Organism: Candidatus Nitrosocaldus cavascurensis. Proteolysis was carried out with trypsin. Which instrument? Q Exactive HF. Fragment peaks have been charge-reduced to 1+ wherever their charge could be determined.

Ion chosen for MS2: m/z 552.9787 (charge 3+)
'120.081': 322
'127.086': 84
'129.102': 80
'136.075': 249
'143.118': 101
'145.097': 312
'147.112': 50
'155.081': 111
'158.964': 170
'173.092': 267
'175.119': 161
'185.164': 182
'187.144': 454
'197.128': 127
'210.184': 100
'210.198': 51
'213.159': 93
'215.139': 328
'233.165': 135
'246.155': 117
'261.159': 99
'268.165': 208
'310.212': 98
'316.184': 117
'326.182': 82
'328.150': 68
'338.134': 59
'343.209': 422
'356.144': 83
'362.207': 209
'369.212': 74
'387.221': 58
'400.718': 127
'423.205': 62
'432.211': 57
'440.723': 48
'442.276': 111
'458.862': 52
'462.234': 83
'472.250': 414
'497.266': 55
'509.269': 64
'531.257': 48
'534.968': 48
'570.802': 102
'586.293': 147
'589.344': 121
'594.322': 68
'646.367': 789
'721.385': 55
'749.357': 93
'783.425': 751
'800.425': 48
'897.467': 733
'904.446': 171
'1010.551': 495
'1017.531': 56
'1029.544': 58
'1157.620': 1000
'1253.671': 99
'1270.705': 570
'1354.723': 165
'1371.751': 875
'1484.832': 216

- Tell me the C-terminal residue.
  Arginine [R].

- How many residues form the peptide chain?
  The peptide is 15 residues long.

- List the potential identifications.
  ATITLFLNHGFVPAR - firm

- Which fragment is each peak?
  120.081 -> immonium F, 145.097 -> a2, 155.081 -> b2-H2O, 173.092 -> b2, 175.119 -> y1, 187.144 -> int(TI-CO), 197.128 -> int(VP), 215.139 -> int(TI), 233.165 -> int(LF-CO), 246.155 -> y2, 261.159 -> int(LF), 268.165 -> b3-H2O, 316.184 -> int(TIT), 326.182 -> y3-NH3, 343.209 -> y3, 362.207 -> int(TLF), 369.212 -> b4-H2O, 387.221 -> b4, 440.723 -> y8-NH3++, 442.276 -> y4, 497.266 -> y9-NH3++, 570.802 -> y10-NH3++, 589.344 -> y5, 646.367 -> y6, 783.425 -> y7, 897.467 -> y8, 1010.551 -> y9, 1157.620 -> y10, 1253.671 -> y11-NH3, 1270.705 -> y11, 1354.723 -> y12-NH3, 1371.751 -> y12, 1484.832 -> y13

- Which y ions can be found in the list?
  y1, y2, y3, y4, y5, y6, y7, y8, y9, y10, y11, y12 and y13.

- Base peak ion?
  m/z 1157.620 is y10: the last 10 residues (FLNHGFVPAR), charge 1+.